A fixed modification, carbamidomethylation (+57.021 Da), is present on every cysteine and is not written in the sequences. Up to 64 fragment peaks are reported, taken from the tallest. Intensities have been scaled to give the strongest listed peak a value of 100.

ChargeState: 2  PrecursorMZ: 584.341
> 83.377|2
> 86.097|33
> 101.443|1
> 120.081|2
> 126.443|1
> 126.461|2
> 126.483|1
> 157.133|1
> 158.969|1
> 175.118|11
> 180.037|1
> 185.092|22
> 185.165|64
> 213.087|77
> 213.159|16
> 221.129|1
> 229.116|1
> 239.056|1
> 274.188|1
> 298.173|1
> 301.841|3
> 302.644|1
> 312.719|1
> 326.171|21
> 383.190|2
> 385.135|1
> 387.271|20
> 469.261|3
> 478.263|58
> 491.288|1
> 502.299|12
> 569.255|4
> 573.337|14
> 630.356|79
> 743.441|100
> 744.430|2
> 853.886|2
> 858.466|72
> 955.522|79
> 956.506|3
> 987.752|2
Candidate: LVPDLGADLVR [0.99]
Mods: none
Monoisotopic mass: 1166.6659 Da
Bond coverage: 9 of 10
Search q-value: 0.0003
Protein match: 6-phosphogluconolactonase (SMACR_07732, A0A8S8ZMK4)
Protein's organism: Sordaria macrospora
Observed mass: 1166.667 Da
Termini: one end was not made by the enzyme
Labelled peaks:
> 83.377|2 (none)
> 86.097|33 (L/I immonium)
> 101.443|1 (none)
> 120.081|2 (none)
> 126.443|1 (none)
> 126.461|2 (none)
> 126.483|1 (none)
> 157.133|1 (none)
> 158.969|1 (none)
> 175.118|11 (y1)
> 180.037|1 (none)
> 185.092|22 (internal-PD-CO)
> 185.165|64 (a2)
> 213.087|77 (internal-PD)
> 213.159|16 (b2)
> 221.129|1 (none)
> 229.116|1 (internal-DL)
> 239.056|1 (none)
> 274.188|1 (y2)
> 298.173|1 (none)
> 301.841|3 (none)
> 302.644|1 (none)
> 312.719|1 (none)
> 326.171|21 (internal-PDL)
> 383.190|2 (internal-PDLG)
> 385.135|1 (none)
> 387.271|20 (y3)
> 469.261|3 (y9-H2O(2+))
> 478.263|58 (y9(2+))
> 491.288|1 (none)
> 502.299|12 (y4)
> 569.255|4 (internal-PDLGAD)
> 573.337|14 (y5)
> 630.356|79 (y6)
> 743.441|100 (y7)
> 744.430|2 (none)
> 853.886|2 (none)
> 858.466|72 (y8)
> 955.522|79 (y9)
> 956.506|3 (none)
> 987.752|2 (none)

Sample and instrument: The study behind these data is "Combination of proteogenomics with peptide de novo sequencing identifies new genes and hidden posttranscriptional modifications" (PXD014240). The biological source of the sample is Sordaria macrospora. Protein digestion was performed with trypsin.